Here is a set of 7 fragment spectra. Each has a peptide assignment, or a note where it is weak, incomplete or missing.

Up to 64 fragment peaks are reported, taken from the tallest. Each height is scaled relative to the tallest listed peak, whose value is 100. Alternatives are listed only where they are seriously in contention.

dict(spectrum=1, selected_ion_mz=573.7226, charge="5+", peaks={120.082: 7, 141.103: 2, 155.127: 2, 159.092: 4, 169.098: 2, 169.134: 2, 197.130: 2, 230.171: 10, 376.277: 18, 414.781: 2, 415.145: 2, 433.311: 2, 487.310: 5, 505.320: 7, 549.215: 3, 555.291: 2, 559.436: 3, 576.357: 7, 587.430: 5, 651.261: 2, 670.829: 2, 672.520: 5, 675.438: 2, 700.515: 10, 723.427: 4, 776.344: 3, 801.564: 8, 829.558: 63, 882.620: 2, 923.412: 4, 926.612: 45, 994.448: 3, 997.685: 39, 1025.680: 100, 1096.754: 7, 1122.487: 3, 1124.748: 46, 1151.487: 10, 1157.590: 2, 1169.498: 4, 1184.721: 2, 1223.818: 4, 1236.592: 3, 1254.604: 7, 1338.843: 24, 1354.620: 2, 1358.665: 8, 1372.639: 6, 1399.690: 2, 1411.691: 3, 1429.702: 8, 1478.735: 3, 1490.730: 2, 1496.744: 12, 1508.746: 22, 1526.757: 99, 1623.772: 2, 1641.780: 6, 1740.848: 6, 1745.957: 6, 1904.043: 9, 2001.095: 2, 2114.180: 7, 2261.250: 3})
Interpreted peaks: none made
Sequence: unassigned

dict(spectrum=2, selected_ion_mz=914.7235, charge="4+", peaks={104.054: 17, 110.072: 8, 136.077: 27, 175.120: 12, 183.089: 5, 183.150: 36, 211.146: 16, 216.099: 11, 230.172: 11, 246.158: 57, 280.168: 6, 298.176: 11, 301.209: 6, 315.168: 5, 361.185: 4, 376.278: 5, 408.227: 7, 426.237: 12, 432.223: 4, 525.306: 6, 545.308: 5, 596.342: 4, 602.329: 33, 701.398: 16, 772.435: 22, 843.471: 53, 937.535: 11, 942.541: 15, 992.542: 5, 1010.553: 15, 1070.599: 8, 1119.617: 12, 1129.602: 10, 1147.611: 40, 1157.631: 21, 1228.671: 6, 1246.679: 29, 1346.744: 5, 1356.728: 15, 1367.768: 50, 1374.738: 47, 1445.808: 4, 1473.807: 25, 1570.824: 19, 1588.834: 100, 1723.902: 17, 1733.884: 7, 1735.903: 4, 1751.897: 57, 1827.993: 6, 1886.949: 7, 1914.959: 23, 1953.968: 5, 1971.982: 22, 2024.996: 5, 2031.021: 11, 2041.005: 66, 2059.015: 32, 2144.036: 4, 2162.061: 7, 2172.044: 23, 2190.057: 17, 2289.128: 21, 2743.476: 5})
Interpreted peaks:
104.054 Imm-M
110.072 Imm-H
136.077 Imm-Y
175.120 y1
183.150 PI-CO internal
211.146 PI internal
216.099 SQ internal
230.172 cleaved tag
246.158 y2
280.168 PIS-H2O internal
298.176 PIS internal
301.209 b1
315.168 SQV internal
361.185 y3
426.237 PISQ internal
432.223 y4
525.306 PISQV internal
545.308 y5
596.342 PISQVA internal
602.329 y6
701.398 y7
772.435 y8
843.471 y9
942.541 y10
1070.599 y11
1119.617 a8
1129.602 b8-H2O
1147.611 b8
1157.631 y12
1228.671 b9-H2O
1246.679 b9
1346.744 a10
1356.728 b10-H2O
1367.768 y14
1374.738 b10
1445.808 a11
1473.807 b11
1570.824 b12-H2O
1588.834 b12
1723.902 a13
1733.884 b13-H2O
1751.897 b13
1914.959 b14
1953.968 b15-H2O
1971.982 b15
2031.021 a16
2041.005 b16-H2O
2059.015 b16
2162.061 a17
2172.044 b17-H2O
2190.057 b17
2289.128 b18
Sequence: (+229.16)-AH(+15.99)TGLLDH(+57.02)VQVDYYGSMVPISQVAAVGLADAR - favoured, 75%

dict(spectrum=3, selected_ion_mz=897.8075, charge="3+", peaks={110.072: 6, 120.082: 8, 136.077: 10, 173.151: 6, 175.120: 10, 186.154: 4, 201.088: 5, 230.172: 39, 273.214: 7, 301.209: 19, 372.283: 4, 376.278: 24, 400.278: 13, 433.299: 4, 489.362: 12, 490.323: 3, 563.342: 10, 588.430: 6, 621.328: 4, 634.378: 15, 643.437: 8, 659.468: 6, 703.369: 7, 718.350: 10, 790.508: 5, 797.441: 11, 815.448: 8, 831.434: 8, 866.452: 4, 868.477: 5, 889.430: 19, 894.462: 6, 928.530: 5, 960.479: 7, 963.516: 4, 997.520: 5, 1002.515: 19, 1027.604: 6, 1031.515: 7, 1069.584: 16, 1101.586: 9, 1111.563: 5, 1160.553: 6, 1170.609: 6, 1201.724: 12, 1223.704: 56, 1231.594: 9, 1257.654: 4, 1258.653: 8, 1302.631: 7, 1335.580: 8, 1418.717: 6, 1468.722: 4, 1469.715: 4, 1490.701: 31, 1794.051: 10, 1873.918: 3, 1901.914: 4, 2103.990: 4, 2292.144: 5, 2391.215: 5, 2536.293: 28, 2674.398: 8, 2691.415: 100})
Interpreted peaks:
136.077 Imm-Y
230.172 cleaved tag
273.214 a1
301.209 b1
372.283 a2
376.278 y1
400.278 b2
489.362 y2
563.342 b3
588.430 y3
634.378 b4
659.468 y4
790.508 y5
797.441 b5
868.477 b6
997.520 b7
1111.563 b8
1201.724 y9
1490.701 b11
1873.918 a15
1901.914 b15
2103.990 b17
2292.144 y18
2391.215 y19
2691.415 prec
Sequence: (+229.16)-AVYAYAENIEDPNSLMAVLK(+229.16), carrying a sodium ion in place of a proton (+21.982 Da) at an undetermined site - probable, 90%

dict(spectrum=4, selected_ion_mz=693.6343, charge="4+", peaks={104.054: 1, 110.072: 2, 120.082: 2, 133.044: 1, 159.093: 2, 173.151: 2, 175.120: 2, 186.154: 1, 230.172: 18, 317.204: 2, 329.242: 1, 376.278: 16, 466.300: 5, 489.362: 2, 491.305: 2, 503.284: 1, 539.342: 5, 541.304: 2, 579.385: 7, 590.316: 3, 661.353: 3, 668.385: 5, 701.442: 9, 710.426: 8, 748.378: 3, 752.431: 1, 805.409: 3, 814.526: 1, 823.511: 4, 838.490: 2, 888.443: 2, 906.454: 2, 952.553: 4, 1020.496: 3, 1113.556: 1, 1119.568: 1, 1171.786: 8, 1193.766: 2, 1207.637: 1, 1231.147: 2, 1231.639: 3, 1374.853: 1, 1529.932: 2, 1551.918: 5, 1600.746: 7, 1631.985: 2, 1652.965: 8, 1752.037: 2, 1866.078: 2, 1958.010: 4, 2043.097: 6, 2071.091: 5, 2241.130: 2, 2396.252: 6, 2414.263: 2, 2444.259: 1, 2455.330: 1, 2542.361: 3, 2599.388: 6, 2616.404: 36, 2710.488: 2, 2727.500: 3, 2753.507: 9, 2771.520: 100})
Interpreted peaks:
159.093 Imm-W
230.172 cleaved tag
317.204 b1
376.278 y1
491.305 y2
503.284 b2
590.316 b3
661.353 b4
701.442 y4
748.378 b5
805.409 b6
814.526 y5
888.443 b7-H2O
906.454 b7
1020.496 b8
1119.568 b9
1171.786 y6
1551.918 y10
1600.746 b14
1652.965 y11
1752.037 y12
1866.078 y13
1958.010 b15
2043.097 a16
2071.091 b16
2396.252 b19
2455.330 y19
2771.520 prec
Sequence: (+229.16)-SWSASGTNVTGVSDK(+229.16)LPLDK(+229.16) with a sodium ion in place of a proton (+21.982 Da); the site is not settled - probable, 90%

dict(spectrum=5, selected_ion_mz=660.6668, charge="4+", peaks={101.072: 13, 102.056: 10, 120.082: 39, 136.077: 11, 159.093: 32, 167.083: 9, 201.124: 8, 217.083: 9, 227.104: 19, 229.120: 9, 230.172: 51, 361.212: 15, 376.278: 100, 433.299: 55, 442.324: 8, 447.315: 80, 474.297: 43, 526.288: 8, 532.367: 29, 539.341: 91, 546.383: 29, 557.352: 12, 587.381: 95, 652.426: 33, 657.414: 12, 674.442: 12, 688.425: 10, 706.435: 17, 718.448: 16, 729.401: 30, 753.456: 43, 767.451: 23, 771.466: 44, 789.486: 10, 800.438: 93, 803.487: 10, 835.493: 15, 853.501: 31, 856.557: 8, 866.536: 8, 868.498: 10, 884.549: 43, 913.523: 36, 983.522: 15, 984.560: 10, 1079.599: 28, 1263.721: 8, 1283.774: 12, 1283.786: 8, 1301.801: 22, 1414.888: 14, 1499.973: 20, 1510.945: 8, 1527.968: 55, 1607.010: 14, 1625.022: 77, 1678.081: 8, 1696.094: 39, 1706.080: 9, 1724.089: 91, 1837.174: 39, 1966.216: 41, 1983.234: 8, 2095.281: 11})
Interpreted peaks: none made
Sequence: no peptide assigned

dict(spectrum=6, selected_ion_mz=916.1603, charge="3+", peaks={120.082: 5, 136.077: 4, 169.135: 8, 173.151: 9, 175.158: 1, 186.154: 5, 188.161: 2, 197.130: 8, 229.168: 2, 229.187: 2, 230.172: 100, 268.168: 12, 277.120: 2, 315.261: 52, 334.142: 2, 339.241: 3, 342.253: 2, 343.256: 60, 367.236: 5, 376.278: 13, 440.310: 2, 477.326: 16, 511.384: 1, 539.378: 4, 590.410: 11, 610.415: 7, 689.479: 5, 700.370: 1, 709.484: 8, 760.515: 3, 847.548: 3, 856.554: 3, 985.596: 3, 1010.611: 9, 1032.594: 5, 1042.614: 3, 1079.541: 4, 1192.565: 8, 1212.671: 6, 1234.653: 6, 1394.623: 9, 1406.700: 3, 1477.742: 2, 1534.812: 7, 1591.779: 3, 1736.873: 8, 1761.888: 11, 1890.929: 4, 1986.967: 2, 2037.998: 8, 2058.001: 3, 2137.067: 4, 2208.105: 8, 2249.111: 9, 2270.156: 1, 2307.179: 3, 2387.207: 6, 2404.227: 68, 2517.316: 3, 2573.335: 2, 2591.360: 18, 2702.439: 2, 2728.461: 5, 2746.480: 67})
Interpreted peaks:
120.082 Imm-F
136.077 Imm-Y
169.135 PV-CO internal
197.130 PV internal
230.172 cleaved tag
268.168 PVA internal
277.120 FE internal
315.261 a1
334.142 FEG internal
343.256 b1
367.236 PVAV internal
376.278 y1
440.310 b2
477.326 y2
511.384 a3
539.378 b3
590.410 y3
610.415 b4
689.479 y4
709.484 b5
760.515 y5
847.548 y6
856.554 b6
985.596 b7
1010.611 y7
1042.614 b8
1212.671 y9
1406.700 y11
1477.742 y12
1534.812 b13
1591.779 y13
1736.873 b15
1761.888 y15
1890.929 y16
1986.967 b17
2037.998 y17
2058.001 b18
2137.067 y18
2208.105 y19
2270.156 b20
2307.179 y20
2387.207 y21-NH3
2404.227 y21
2746.480 prec
Sequence: (+229.16)-IPVAVFEGINAGDSDYSAVITK(+229.16) and a sodium ion in place of a proton (+21.982 Da), position not fixed by the fragments - probable, 90%

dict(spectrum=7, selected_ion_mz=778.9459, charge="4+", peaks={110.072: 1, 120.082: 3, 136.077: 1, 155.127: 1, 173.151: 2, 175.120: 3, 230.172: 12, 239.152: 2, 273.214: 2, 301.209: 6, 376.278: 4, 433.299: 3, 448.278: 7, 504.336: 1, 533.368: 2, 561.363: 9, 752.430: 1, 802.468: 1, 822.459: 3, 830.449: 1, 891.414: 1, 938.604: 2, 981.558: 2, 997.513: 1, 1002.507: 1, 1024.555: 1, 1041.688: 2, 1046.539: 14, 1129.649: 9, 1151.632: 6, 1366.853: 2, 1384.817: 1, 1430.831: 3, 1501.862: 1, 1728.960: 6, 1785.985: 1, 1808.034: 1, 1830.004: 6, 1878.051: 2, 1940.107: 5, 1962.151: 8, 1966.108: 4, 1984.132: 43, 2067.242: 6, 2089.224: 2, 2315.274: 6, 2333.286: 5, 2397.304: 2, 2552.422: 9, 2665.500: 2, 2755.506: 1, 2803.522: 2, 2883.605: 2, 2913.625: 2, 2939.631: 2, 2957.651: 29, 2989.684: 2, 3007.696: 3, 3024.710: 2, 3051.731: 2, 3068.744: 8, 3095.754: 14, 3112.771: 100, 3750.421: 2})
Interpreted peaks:
120.082 Imm-F
136.077 Imm-Y
230.172 cleaved tag
273.214 a1
301.209 b1
376.278 y1
433.299 y2
448.278 b2
533.368 a3
561.363 b3
802.468 b6
822.459 y5
1024.555 y7
1129.649 b9
1384.817 b11
1728.960 y11
1966.108 y13-H2O
1984.132 y13
2089.224 b15
2552.422 y19
2665.500 y20
3112.771 prec
Sequence: (+229.16)-AFLPGSLVDVRPIK(+229.16)DTTPYEGK(+229.16), carrying a sodium ion in place of a proton (+21.982 Da) at an undetermined site - uncertain, 40%

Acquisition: Sample source (organism): Cupriavidus necator H16. Proteins were digested with trypsin. The mass spectrometer was Q Exactive. These are deconvoluted peaks, so an ion of higher charge, the precursor included, can appear at its 1+ m/z.